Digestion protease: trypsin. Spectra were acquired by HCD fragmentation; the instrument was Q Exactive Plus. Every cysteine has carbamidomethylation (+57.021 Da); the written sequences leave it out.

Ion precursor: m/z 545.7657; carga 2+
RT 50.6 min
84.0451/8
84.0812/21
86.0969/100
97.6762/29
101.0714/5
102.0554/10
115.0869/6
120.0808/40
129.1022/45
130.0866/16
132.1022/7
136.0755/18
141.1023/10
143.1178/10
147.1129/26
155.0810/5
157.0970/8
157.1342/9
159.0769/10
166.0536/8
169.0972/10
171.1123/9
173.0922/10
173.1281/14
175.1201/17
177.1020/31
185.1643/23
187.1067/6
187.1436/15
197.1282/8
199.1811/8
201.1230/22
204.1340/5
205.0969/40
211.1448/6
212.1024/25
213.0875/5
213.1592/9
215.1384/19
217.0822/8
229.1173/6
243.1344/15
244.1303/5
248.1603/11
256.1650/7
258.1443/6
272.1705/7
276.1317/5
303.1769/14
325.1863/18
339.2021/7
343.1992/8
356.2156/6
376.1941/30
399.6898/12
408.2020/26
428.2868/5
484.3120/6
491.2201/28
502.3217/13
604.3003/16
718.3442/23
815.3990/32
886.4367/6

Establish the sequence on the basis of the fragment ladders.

Precursor (2+) at m/z 545.7657: neutral mass 1089.517 Da.

y series, read from the C-terminus, starting from water plus a proton (19.018):
y1 175.1201: +156.1023 = R
y3 376.1941: +201.0740 = a gap that could be N + S
y4 491.2201: +115.0260 = D
y5 604.3003: +113.0802 = L/I
y6 718.3442: +114.0439 = N
y7 815.3990: +97.0548 = P
y8 886.4367: +71.0377 = A
Step from the final y ion to the whole peptide (MH+): 204.09 = a gap that could be F + G

Series: b; read from: N-terminus; start: a proton (1.007):
b2 205.0969: +204.0896 = a gap that could be F + G
b3 276.1317: +71.0348 = A

Partial sequence: [gap 204.0896]APNLD[gap 201.0740]R. L = Leu or Ile.

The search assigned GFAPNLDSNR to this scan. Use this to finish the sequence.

GF weighs 204.090, for the gap of 204.0896.
SN weighs 201.075, for the gap of 201.0740.
Whole peptide: calculated 1089.520 Da, measured 1089.517.

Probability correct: 99%
Peak annotations: 86.0969 immonium L/I; 120.0808 immonium F; 141.1023 int. AP-CO; 169.0972 int. AP; 175.1201 y_1; 177.1020 a_2; 201.1230 int. LD-CO; 205.0969 b_2; 212.1024 int. PN; 229.1173 int. LD; 276.1317 b_3; 325.1863 int. PNL; 376.1941 y_3; 399.6898 y_7-NH3++; 408.2020 y_7++; 491.2201 y_4; 604.3003 y_5; 718.3442 y_6; 815.3990 y_7; 886.4367 y_8